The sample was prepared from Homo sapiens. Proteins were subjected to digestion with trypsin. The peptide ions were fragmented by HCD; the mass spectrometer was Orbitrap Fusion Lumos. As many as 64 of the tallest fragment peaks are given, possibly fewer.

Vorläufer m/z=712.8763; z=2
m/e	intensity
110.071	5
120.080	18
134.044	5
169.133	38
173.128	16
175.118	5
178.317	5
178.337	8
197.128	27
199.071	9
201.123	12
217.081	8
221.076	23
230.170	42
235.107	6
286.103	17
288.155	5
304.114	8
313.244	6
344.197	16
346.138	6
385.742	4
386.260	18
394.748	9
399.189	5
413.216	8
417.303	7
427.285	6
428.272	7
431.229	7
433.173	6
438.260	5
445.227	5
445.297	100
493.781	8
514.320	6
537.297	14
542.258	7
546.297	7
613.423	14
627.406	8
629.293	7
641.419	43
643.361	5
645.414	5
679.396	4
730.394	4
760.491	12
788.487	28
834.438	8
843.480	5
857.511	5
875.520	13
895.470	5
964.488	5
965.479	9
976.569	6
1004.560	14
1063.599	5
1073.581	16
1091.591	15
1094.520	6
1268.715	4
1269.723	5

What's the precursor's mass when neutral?
Subtract 1.00728 from the m/z and multiply the result by 2: 1423.738 Da.

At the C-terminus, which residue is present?
D, aspartate.

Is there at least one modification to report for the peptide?
Yes (a TMT 6/10/11-plex tag on K2).

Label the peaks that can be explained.
134.044: y_1 +D
221.076: y_2 +S
445.297: b_2 +SK(+229.16)
641.419: b_4 +PV
788.487: b_5 +F
394.748: b_5^2+
875.520: b_6 +S
438.260: b_6^2+
1004.560: b_7 +E
1091.591: b_8 +S
546.297: b_8^2+
427.285: b_2-H2O
428.272: b_2-NH3
385.742: b_5-H2O^2+
857.511: b_6-H2O
493.781: b_7-H2O^2+
1073.581: b_8-H2O
537.297: b_8-H2O^2+
417.303: a_2
613.423: a_4
760.491: a_5
976.569: a_7
1063.599: a_8
169.133: internal-PV-CO
173.128: internal-SL-CO
197.128: internal-PV
199.071: internal-SE-H2O
201.123: internal-SL
217.081: internal-SE
235.107: internal-FS
286.103: internal-SES-H2O
288.155: internal-SLS
304.114: internal-SES
344.197: internal-PVF
431.229: internal-PVFS
120.080: F immonium
230.170: tag ion

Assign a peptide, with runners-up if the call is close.
SK(+229.16)PVFSESLSD, almost certain

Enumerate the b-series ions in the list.
b2, b4, b5, b6, b7 and b8.

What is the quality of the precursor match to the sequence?
The deviation from the calculated m/z of 712.8772 is -1.2 ppm.

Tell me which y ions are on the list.
y1 and y2.

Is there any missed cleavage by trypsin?
None present.